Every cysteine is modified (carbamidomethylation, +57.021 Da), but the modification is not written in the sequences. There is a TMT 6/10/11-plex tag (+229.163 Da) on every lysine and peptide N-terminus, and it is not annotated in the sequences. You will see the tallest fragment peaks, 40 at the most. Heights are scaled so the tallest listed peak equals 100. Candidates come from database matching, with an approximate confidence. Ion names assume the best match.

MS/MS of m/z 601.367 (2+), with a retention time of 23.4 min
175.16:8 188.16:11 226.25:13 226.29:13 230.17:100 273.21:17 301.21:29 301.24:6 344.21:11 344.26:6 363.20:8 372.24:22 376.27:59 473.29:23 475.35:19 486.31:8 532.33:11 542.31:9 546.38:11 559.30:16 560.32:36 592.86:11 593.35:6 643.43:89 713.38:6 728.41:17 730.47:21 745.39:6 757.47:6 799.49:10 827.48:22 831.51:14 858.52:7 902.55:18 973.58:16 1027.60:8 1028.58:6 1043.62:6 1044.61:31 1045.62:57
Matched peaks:
376.27 y1 +K
546.38 y3 +GI
643.43 y4 +P
757.47 y5 +N
858.52 y6 +T
344.21 b1 +N
559.30 b3 +TN
713.38 b5 +PG
592.86 p-NH3²⁺
230.17 tag ion
Match: NTNPGIK
Confidence in the match: 99%
Mods: only the fixed ones | Formula: C47[13C]8H94N12[15N]2O15 | Calculated mass: 1200.7232 Da | Species: Homo sapiens | Stretches of unproven order: none

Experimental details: Organism: Homo sapiens. The sample: strain: SaOS-2; material: osteosarcoma cells; tmt mix: MST4 overexpression and empty vector control, three replicates each. Digestion enzyme: trypsin. Setup: Orbitrap Fusion, HCD.